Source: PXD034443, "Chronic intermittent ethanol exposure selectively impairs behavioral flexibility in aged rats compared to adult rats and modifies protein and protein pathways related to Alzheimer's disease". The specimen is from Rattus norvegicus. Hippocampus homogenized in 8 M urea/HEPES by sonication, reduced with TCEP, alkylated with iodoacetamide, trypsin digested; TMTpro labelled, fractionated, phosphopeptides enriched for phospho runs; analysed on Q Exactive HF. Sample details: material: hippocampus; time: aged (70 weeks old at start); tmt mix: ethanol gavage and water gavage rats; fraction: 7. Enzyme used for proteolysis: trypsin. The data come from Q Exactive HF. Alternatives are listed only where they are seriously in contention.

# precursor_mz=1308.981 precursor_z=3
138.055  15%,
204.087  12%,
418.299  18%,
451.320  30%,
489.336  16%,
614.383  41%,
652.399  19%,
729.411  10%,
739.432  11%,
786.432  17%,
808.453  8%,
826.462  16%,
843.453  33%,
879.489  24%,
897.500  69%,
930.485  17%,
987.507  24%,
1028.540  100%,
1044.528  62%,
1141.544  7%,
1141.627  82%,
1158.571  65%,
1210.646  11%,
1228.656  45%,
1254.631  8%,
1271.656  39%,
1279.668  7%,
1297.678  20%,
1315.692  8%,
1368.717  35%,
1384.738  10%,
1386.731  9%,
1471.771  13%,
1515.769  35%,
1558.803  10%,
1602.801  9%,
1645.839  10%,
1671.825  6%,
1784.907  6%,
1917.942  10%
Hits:
1) (+304.21)-LAYSSAMLSSAESSLDFSQSSSLLNGGSGGDYK(+304.21) | very strong
Molecular formula: C156[13C]14H268N38[15N]4O61S | Calculated monoisotopic mass: 3923.9232 Da | Backbone bonds with an ion: 28 of 32 | Organism: Rattus norvegicus
Identified fragments:
| m/z | ion |
|---|---|
| 418.299 | b1 |
| 451.320 | y1 |
| 489.336 | b2 |
| 614.383 | y2 |
| 652.399 | b3 |
| 729.411 | y3 |
| 739.432 | b4 |
| 786.432 | y4 |
| 808.453 | b5-18 |
| 826.462 | b5 |
| 843.453 | y5 |
| 879.489 | b6-18 |
| 897.500 | b6 |
| 930.485 | y6 |
| 987.507 | y7 |
| 1028.540 | b7 |
| 1044.528 | y8 |
| 1141.544 | y9-17 |
| 1141.627 | b8 |
| 1158.571 | y9 |
| 1210.646 | b9-18 |
| 1228.656 | b9 |
| 1254.631 | y10-17 |
| 1271.656 | y10 |
| 1297.678 | b10-18 |
| 1315.692 | b10 |
| 1368.717 | b11-18 |
| 1384.738 | y11 |
| 1386.731 | b11 |
| 1471.771 | y12 |
| 1515.769 | b12 |
| 1558.803 | y13 |
| 1602.801 | b13 |
| 1645.839 | y14 |
| 1671.825 | b14-18 |
| 1784.907 | b15-18 |
| 1917.942 | b16 |